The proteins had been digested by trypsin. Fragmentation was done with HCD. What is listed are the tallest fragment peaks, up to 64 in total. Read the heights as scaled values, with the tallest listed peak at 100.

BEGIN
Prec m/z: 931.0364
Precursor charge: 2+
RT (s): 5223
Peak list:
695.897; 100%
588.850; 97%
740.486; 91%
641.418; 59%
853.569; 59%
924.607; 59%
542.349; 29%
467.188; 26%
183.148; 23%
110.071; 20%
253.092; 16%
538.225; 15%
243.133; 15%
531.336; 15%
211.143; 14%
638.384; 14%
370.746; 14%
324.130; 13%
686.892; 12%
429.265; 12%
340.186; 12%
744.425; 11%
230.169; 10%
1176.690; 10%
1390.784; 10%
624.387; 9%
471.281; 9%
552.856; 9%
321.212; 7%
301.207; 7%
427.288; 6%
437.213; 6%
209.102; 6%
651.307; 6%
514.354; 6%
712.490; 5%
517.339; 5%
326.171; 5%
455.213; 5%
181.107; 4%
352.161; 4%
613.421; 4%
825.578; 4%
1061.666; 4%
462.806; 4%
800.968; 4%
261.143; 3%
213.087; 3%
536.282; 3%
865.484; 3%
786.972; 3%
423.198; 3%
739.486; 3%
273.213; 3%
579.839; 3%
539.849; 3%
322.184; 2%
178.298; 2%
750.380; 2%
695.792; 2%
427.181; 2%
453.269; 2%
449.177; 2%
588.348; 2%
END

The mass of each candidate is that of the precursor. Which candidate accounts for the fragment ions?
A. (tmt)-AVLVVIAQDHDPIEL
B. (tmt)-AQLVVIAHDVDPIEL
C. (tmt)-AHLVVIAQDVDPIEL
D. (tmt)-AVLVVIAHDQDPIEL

Candidate B. Matching b and y ions: 9 for A, 19 for B, 13 for C and 9 for D.

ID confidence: 0.99
Labelled peaks:
- immonium H, 110.07
- internal AH-28, 181.11
- internal PI-28, 183.15
- internal AH, 209.10
- internal PI, 211.14
- internal DP, 213.09
- intact tag, 230.17
- y2-18, 243.13
- internal HD, 253.09
- y2, 261.14
- a1, 273.21
- b1, 301.21
- internal IAH, 322.18
- internal AHD, 324.13
- internal DPI, 326.17
- internal PIE, 340.19
- internal HDV, 352.16
- internal AHDV, 423.20
- internal DVDP, 427.18
- b2, 429.27
- internal IAHD, 437.21
- y4-18, 453.27
- internal DPIE, 455.21
- internal HDVD, 467.19
- y4, 471.28
- a3, 514.35
- b8^2, 531.34
- b3, 542.35
- b9-18^2, 579.84
- b9^2, 588.85
- a4, 613.42
- b4-17, 624.39
- b10^2, 638.38
- b4, 641.42
- b11-18^2, 686.89
- b11^2, 695.90
- a5, 712.49
- b5, 740.49
- b12^2, 744.43
- b13^2, 800.97
- a6, 825.58
- b6, 853.57
- b14^2, 865.48
- b7, 924.61
- b8, 1061.67
- b9, 1176.69
- b11, 1390.78